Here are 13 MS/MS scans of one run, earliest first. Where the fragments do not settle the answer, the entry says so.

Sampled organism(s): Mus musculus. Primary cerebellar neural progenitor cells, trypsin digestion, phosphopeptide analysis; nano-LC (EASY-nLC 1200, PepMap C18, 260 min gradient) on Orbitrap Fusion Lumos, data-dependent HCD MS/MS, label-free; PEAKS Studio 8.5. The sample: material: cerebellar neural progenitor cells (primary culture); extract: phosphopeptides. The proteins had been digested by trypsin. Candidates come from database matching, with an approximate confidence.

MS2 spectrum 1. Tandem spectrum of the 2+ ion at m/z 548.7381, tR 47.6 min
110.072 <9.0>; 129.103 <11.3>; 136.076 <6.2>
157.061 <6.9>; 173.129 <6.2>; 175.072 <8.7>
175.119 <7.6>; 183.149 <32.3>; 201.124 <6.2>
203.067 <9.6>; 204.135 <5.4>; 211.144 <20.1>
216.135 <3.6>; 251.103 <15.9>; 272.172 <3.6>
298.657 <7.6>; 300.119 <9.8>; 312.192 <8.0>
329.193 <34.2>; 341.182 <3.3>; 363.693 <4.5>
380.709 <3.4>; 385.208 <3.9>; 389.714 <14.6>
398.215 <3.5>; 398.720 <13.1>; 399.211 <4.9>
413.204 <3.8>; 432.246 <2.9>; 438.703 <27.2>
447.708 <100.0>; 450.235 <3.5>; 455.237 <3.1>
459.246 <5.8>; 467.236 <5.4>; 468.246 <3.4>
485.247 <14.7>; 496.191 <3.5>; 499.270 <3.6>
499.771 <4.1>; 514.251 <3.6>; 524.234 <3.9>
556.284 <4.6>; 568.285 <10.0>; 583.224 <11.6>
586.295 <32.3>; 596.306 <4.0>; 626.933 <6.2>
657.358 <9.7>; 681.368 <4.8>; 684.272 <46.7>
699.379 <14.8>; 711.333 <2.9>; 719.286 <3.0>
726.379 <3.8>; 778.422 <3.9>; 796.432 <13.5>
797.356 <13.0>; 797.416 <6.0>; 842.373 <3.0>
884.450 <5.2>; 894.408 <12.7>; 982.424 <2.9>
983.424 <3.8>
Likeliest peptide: SDPLTSS[Phospho]PGR (0.98)
Interpreted peaks: [(175.119, "y1 +R"), (329.193, "y3 +PG"), (496.191, "y4 +S[Phospho]"), (583.224, "y5 +S"), (684.272, "y6 +T"), (797.356, "y7 +L"), (894.408, "y8 +P"), (447.708, "y8(2+)"), (203.067, "b2 +SD"), (300.119, "b3 +P"), (413.204, "b4 +L"), (514.251, "b5 +T"), (398.215, "y4-98"), (485.247, "y5-98"), (586.295, "y6-98"), (699.379, "y7-98"), (796.432, "y8-98"), (398.720, "y8-98(2+)"), (438.703, "y8-18(2+)"), (175.072, "a2"), (385.208, "a4"), (183.149, "internal PL-28"), (211.144, "internal PL"), (312.192, "internal PLT")]

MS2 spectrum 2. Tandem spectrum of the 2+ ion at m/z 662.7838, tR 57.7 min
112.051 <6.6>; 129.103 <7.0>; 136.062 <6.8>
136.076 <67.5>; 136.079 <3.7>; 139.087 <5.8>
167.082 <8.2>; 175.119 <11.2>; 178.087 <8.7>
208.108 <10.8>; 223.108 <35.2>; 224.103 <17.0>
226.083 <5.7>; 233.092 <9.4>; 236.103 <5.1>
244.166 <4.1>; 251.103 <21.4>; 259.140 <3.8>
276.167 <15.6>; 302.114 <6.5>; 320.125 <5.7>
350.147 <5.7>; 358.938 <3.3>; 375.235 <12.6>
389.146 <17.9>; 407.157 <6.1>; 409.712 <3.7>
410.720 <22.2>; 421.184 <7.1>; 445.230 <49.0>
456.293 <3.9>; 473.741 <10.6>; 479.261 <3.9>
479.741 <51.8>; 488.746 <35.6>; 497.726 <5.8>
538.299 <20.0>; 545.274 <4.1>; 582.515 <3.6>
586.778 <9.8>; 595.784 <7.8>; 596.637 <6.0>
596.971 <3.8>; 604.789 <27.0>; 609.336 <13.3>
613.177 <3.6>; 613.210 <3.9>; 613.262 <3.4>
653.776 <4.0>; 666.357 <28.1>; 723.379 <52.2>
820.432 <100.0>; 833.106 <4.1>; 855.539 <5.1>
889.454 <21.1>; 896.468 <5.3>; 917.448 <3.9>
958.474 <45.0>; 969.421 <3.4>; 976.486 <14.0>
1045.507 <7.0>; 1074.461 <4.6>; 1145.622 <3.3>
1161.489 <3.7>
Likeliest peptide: YSSS[Phospho]PGGAYVTR (0.99)
Interpreted peaks: [(175.119, "y1 +R"), (276.167, "y2 +T"), (375.235, "y3 +V"), (538.299, "y4 +Y"), (609.336, "y5 +A"), (666.357, "y6 +G"), (723.379, "y7 +G"), (820.432, "y8 +P"), (410.720, "y8(2+)"), (1074.461, "y10 +SS[Phospho]"), (1161.489, "y11 +S"), (251.103, "b2 +YS"), (259.140, "y2-17"), (889.454, "y9-98"), (969.421, "y9-18"), (445.230, "y9-98(2+)"), (976.486, "y10-98"), (488.746, "y10-98(2+)"), (233.092, "b2-18"), (320.125, "b3-18"), (407.157, "b4-98"), (223.108, "a2"), (653.776, "parent-18(2+)"), (545.274, "internal PGGAYV"), (136.076, "Imm-Y")]

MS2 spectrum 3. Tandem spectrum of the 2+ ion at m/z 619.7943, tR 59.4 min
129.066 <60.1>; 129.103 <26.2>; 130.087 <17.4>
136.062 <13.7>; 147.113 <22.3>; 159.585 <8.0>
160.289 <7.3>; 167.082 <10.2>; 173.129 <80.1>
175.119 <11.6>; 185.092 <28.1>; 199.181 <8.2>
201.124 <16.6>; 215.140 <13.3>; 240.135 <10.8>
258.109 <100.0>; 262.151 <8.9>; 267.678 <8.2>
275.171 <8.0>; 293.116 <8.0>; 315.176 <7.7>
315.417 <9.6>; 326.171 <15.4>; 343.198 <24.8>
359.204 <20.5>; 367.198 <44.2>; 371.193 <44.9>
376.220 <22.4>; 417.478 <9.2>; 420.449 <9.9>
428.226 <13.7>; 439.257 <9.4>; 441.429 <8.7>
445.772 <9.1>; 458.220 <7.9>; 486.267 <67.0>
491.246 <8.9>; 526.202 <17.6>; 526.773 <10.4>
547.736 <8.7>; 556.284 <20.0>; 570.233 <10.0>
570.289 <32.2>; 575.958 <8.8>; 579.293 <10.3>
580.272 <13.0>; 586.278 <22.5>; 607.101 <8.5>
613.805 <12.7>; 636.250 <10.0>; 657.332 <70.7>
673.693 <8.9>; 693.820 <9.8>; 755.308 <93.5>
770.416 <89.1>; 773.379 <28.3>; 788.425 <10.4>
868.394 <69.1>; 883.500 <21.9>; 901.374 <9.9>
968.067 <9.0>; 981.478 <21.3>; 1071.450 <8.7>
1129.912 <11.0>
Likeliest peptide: GAEIITQS[Phospho]PSR (0.99)
Interpreted peaks: [(175.119, "y1 +R"), (262.151, "y2 +S"), (359.204, "y3 +P"), (526.202, "y4 +S[Phospho]"), (755.308, "y6 +TQ"), (868.394, "y7 +I"), (981.478, "y8 +I"), (491.246, "y8(2+)"), (129.066, "b2 +GA"), (258.109, "b3 +E"), (371.193, "b4 +I"), (428.226, "y4-98"), (556.284, "y5-98"), (636.250, "y5-18"), (657.332, "y6-98"), (770.416, "y7-98"), (883.500, "y8-98"), (343.198, "a4"), (167.082, "internal PS-18"), (185.092, "internal PS"), (215.140, "internal IT")]

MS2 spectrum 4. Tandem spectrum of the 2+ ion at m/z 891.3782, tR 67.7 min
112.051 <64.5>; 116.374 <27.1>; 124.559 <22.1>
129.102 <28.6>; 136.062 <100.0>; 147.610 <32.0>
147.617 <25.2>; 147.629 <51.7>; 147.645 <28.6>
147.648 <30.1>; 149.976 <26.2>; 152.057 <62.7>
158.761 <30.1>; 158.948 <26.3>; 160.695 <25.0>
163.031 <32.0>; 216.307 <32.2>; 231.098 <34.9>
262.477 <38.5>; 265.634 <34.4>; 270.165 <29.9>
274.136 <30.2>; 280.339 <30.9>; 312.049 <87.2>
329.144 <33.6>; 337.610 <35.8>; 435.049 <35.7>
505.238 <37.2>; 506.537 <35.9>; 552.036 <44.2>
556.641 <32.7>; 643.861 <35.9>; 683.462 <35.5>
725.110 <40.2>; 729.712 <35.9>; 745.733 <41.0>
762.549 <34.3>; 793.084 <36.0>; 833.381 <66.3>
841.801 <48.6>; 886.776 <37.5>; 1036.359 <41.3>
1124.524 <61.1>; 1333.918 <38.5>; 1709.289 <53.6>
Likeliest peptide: none found

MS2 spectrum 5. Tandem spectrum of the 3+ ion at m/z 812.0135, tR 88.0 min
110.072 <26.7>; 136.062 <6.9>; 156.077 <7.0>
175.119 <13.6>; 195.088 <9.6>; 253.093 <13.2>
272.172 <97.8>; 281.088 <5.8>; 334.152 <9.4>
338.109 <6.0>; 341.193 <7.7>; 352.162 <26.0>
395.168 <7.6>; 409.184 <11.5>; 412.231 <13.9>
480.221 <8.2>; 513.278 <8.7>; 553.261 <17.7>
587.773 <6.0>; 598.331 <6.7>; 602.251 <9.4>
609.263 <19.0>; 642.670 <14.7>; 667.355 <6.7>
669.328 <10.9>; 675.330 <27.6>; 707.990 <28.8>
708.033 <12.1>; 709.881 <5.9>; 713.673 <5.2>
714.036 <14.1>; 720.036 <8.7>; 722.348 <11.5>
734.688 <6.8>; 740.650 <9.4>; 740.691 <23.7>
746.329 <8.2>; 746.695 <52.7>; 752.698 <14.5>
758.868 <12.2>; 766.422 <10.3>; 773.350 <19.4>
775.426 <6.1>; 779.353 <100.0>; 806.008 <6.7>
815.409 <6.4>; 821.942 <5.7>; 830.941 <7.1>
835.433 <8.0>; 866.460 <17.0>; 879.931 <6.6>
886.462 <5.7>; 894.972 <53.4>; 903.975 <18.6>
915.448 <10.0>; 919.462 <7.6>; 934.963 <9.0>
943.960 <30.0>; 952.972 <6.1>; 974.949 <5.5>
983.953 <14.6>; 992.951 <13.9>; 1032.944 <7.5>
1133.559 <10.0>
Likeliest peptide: VDHGAEIITQS[Phospho]PS[Phospho]RSSVAS[Phospho]PR (0.50) or VDHGAEIITQS[Phospho]PSRS[Phospho]SVAS[Phospho]PR (0.40)
Interpreted peaks (top candidate): [(175.119, "y1 +R"), (272.172, "y2 +P"), (602.251, "y10(2+)"), (740.650, "y19(3+)"), (352.162, "b3 +VDH"), (409.184, "b4 +G"), (480.221, "b5 +A"), (609.263, "b6 +E"), (722.348, "b7 +I"), (835.433, "b8 +I"), (341.193, "y3-98"), (412.231, "y4-98"), (598.331, "y6-98"), (553.261, "y10-98(2+)"), (992.951, "y18-98(2+)"), (334.152, "b3-18"), (1133.559, "b11-98"), (1032.944, "b19-98(2+)"), (779.353, "parent-98(3+)"), (806.008, "parent-18(3+)"), (195.088, "internal HG"), (253.093, "internal DH"), (338.109, "internal VAS[Phospho]"), (395.168, "internal HGAE"), (110.072, "Imm-H")]

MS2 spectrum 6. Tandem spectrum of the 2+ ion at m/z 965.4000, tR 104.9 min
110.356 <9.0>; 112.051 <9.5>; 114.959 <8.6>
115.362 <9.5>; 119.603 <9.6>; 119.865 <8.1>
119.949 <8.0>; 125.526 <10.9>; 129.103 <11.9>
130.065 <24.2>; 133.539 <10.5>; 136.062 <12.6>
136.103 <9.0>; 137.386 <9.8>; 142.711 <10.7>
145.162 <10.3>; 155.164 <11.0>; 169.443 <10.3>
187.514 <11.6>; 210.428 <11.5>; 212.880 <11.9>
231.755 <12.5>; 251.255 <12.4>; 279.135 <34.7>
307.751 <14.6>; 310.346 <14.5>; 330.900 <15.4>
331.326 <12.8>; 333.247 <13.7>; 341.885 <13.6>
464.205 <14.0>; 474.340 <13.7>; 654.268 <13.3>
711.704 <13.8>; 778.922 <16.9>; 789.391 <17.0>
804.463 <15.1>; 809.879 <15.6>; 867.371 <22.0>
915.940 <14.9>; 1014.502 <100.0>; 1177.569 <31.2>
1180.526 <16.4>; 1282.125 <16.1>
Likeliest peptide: S[Phospho]WGNNNYPQQRPEPY (0.55)
Interpreted peaks: [(279.135, "y2 +PY"), (789.391, "y6"), (1014.502, "y8 +PQ"), (1177.569, "y9 +Y")]

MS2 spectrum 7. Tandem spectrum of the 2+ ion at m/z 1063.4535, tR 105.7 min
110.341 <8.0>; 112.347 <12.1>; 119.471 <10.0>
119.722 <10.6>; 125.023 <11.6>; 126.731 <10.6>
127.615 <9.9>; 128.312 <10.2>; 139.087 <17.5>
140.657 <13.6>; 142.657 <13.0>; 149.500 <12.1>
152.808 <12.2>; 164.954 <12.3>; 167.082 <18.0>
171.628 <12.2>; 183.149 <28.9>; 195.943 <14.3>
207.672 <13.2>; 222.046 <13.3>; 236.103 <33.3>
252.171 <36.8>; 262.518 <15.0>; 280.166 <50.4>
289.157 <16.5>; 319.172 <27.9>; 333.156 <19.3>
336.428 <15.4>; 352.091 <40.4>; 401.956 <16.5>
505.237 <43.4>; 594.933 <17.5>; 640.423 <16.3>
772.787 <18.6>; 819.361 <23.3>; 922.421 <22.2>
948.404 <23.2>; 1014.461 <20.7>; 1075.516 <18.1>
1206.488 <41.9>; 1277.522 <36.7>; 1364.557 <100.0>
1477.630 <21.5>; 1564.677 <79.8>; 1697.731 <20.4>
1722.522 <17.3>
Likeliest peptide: PSS[Phospho]PISLSAEEENAEGEGSR (0.90) or PS[Phospho]SPISLSAEEENAEGEGSR (0.05)
Interpreted peaks (top candidate): [(319.172, "y3 +GSR"), (505.237, "y5 +GE"), (819.361, "y8 +NAE"), (948.404, "y9 +E"), (1206.488, "y11 +EE"), (1277.522, "y12 +A"), (1364.557, "y13 +S"), (1477.630, "y14 +L"), (1564.677, "y15 +S"), (352.091, "b3 +PSS[Phospho]"), (922.421, "y18-98(2+)"), (167.082, "b2-18"), (1014.461, "parent-98(2+)")]

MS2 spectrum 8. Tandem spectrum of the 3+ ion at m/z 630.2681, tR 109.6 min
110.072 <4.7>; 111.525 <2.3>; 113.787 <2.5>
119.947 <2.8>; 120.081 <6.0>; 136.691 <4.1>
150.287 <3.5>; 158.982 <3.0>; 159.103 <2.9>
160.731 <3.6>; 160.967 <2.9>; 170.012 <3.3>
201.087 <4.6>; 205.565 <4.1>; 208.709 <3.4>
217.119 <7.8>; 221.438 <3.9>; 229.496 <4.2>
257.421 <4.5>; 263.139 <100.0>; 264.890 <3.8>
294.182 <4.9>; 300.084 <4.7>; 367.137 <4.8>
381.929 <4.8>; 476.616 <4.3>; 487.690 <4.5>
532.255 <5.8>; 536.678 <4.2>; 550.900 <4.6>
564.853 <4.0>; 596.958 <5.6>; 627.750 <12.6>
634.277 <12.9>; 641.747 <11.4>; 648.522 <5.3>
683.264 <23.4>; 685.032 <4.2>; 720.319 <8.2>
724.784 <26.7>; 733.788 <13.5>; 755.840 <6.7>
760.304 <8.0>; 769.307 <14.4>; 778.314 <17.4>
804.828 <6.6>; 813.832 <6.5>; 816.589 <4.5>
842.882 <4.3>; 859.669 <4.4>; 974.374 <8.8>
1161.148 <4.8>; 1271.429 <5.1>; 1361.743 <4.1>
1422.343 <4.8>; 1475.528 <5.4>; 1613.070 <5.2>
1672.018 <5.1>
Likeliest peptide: DNHSQADHS[Phospho]PLTTAAPF (0.65) or DNHS[Phospho]QADHSPLTTAAPF (0.15)
Interpreted peaks (top candidate): [(263.139, "y2 +PF"), (367.137, "b3 +DNH"), (536.678, "b9(2+)"), (641.747, "b11(2+) +PL"), (778.314, "b14(2+) +TTA"), (813.832, "b15(2+) +A"), (974.374, "b9-98"), (487.690, "b9-98(2+)"), (683.264, "b12-18(2+)"), (733.788, "b13-18(2+)"), (769.307, "b14-18(2+)"), (804.828, "b15-18(2+)"), (110.072, "Imm-H"), (120.081, "Imm-F")]

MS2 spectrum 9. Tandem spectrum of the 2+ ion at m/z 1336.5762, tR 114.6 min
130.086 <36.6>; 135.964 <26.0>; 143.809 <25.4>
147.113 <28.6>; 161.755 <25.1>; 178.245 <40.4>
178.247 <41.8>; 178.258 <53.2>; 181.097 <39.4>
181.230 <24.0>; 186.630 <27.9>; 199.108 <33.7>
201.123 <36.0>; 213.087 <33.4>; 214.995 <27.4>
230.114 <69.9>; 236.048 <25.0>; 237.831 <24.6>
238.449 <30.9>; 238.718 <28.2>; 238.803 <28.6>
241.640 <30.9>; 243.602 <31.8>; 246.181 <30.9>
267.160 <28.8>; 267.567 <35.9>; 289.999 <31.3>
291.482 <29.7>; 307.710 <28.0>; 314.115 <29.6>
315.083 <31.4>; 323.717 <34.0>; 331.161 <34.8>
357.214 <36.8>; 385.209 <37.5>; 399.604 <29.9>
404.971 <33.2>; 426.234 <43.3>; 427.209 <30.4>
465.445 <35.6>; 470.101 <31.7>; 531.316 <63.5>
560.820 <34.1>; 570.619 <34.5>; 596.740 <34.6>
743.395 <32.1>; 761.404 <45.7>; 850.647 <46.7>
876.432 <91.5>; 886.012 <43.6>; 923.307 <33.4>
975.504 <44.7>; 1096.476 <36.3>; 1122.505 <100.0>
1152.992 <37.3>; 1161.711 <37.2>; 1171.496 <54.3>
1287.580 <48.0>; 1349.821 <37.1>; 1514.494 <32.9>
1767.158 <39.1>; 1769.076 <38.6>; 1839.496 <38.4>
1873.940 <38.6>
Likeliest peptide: TQTPTVQEES[Phospho]EEEEVDETGVEVK (0.75) or TQTPT[Phospho]VQEESEEEEVDETGVEVK (0.15)
Interpreted peaks (top candidate): [(147.113, "y1 +K"), (246.181, "y2 +V"), (531.316, "y5 +GVE"), (761.404, "y7 +ET"), (876.432, "y8 +D"), (975.504, "y9 +V"), (1171.496, "y20(2+)"), (230.114, "b2 +TQ"), (331.161, "b3 +T"), (130.086, "y1-17"), (357.214, "y3-18"), (743.395, "y7-18"), (1122.505, "y20-98(2+)"), (213.087, "b2-17"), (1287.580, "parent-98(2+)"), (385.209, "internal GVEV"), (426.234, "internal PTVQ")]

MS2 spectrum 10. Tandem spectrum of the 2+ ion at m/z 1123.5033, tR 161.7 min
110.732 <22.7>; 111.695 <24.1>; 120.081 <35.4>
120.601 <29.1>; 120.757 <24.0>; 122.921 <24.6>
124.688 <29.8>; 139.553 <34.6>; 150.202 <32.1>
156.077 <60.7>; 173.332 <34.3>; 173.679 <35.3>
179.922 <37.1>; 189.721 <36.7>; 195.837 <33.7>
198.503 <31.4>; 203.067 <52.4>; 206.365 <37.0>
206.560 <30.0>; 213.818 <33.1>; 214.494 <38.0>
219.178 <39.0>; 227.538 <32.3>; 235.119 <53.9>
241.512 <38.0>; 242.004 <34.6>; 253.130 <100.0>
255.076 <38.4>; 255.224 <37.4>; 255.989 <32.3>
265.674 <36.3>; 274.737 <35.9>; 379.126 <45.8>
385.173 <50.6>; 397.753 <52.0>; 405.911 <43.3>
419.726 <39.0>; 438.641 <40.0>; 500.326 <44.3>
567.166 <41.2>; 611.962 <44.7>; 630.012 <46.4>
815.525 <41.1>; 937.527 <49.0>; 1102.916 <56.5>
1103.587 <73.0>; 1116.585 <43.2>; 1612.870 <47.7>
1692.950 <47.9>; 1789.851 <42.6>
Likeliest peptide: DSLS[Phospho]VSSNDASPPASVASLQPH (0.30) or DSLSVSSNDAS[Phospho]PPASVASLQPH (0.20) or DSLSVS[Phospho]SNDASPPASVASLQPH (0.05)
Interpreted peaks (top candidate): [(156.077, "y1 +H"), (253.130, "y2 +P"), (1103.587, "y11"), (203.067, "b2 +DS"), (235.119, "y2-18"), (385.173, "b4-98")]

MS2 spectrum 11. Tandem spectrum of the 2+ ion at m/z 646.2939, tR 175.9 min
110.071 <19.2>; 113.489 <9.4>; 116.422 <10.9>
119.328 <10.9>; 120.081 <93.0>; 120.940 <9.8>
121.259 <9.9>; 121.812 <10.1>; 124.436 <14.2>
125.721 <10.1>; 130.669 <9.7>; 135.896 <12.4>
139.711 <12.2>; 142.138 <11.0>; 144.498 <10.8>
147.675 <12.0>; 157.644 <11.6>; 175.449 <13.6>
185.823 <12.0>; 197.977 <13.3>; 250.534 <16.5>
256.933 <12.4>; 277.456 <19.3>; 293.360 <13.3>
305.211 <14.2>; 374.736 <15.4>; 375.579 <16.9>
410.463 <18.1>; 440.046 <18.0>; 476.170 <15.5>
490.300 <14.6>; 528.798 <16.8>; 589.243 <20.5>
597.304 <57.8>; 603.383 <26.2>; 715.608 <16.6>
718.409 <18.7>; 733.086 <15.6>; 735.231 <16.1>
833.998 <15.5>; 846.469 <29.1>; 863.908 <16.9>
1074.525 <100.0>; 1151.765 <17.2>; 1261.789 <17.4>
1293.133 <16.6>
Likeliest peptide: FS[Phospho]MQDLTTIR (0.80)
Interpreted peaks: [(490.300, "y4"), (603.383, "y5 +L"), (718.409, "y6 +D"), (846.469, "y7 +Q"), (597.304, "parent-98(2+)"), (120.081, "Imm-F")]

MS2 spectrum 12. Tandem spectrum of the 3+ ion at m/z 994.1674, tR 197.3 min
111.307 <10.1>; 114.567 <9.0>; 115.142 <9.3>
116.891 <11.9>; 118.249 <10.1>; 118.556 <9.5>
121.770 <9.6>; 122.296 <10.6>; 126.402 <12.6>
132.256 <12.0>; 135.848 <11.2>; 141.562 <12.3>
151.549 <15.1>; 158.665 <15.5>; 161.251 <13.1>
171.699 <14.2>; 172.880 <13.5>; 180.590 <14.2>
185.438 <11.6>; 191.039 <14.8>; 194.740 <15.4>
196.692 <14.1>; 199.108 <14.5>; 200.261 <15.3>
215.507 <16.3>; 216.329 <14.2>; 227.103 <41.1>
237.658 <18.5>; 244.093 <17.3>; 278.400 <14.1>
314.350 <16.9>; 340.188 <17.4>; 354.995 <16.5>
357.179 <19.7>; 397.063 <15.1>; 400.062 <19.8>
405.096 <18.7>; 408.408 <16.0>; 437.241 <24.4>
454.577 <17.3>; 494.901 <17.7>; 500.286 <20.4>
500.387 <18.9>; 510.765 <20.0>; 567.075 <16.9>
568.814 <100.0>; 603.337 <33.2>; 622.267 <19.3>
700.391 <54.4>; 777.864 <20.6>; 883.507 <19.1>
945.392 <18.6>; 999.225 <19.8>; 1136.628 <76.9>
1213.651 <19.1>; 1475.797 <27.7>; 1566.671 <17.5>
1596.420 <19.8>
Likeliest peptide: NELSNS[Phospho]ILSLQPEPEIPPELPPPRPH (0.25) or NELSNSILS[Phospho]LQPEPEIPPELPPPRPH (0.20) or NELS[Phospho]NSILSLQPEPEIPPELPPPRPH (0.15)
Interpreted peaks (top candidate): [(603.337, "y5"), (700.391, "y6 +P"), (1136.628, "y10"), (568.814, "y10(2+)"), (1475.797, "y13 +PEI"), (244.093, "b2 +NE"), (357.179, "b3 +L"), (340.188, "internal PEI"), (437.241, "internal PEIP")]

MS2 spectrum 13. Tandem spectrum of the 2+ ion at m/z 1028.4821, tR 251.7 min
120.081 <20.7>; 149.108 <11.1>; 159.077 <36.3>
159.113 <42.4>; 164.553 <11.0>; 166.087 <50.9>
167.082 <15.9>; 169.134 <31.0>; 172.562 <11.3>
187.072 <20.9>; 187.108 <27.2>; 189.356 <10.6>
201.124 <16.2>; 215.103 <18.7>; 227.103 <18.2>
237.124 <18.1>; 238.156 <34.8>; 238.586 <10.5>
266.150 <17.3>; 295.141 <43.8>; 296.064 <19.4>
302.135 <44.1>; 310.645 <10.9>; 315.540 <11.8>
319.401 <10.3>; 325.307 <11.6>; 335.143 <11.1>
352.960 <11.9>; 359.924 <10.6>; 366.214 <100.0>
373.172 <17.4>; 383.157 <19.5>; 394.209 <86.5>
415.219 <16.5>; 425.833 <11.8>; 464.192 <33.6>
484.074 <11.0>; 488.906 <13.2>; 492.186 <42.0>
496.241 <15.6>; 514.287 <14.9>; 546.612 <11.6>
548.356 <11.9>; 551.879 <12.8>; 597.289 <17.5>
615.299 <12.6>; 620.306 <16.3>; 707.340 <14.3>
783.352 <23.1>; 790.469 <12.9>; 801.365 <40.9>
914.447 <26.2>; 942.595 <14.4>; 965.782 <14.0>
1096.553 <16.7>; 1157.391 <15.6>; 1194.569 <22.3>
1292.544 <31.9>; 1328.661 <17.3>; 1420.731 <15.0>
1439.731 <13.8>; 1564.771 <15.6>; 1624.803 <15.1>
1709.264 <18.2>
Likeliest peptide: GAS[Phospho]PVPESSLTADLLSVDAF (0.90)
Interpreted peaks: [(166.087, "y1 +F"), (237.124, "y2 +A"), (1564.771, "y15"), (296.064, "b3 +GAS[Phospho]"), (492.186, "b5 +PV"), (1292.544, "b13"), (295.141, "b4-98"), (394.209, "b5-98"), (620.306, "b7-98"), (707.340, "b8-98"), (1194.569, "b13-98"), (1420.731, "b15-98"), (464.192, "a5"), (302.135, "internal SVD"), (373.172, "internal SVDA"), (415.219, "internal LSVD"), (597.289, "internal PVPESS"), (615.299, "internal PESSLT"), (120.081, "Imm-F")]